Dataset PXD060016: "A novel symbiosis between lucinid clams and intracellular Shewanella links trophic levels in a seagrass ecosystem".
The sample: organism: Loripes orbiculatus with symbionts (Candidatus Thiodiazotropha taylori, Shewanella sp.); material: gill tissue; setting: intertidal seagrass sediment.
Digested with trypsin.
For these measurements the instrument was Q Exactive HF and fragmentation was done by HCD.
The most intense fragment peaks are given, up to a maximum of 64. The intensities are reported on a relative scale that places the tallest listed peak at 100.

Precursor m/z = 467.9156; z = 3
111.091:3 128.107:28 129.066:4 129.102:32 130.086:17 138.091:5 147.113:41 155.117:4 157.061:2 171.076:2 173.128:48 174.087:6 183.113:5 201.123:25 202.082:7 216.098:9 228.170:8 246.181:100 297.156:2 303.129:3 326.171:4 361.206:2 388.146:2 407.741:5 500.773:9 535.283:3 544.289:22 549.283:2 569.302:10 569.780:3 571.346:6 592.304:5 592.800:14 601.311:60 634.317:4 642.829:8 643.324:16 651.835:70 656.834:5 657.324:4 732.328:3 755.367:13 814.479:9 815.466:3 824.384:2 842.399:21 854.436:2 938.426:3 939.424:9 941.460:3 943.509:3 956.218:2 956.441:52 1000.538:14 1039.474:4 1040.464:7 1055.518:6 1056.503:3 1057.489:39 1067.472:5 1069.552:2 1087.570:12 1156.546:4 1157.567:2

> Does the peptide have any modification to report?
No, nothing to report.

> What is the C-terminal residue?
Lysine, symbol K.

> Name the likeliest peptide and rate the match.
VTNSGESRPLDVK (prob. 0.99)

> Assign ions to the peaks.
147.113 -> y1 +K | 246.181 -> y2 +V | 361.206 -> y3 +D | 571.346 -> y5 +PL | 814.479 -> y7 +SR | 407.741 -> y7²⁺ | 943.509 -> y8 +E | 1000.538 -> y9 +G | 500.773 -> y9²⁺ | 1087.570 -> y10 +S | 544.289 -> y10²⁺ | 601.311 -> y11²⁺ +N | 651.835 -> y12²⁺ +T | 201.123 -> b2 +VT | 1156.546 -> b11 | 129.102 -> y1-H2O | 130.086 -> y1-NH3 | 228.170 -> y2-H2O | 1069.552 -> y10-H2O | 535.283 -> y10-H2O²⁺ | 592.304 -> y11-H2O²⁺ | 592.800 -> y11-NH3²⁺ | 642.829 -> y12-H2O²⁺ | 643.324 -> y12-NH3²⁺ | 183.113 -> b2-H2O | 297.156 -> b3-H2O | 569.780 -> b11-H2O²⁺ | 173.128 -> a2 | 174.087 -> int NS-CO | 202.082 -> int NS | 216.098 -> int TN | 303.129 -> int TNS | 326.171 -> int PLD | 388.146 -> int NSGE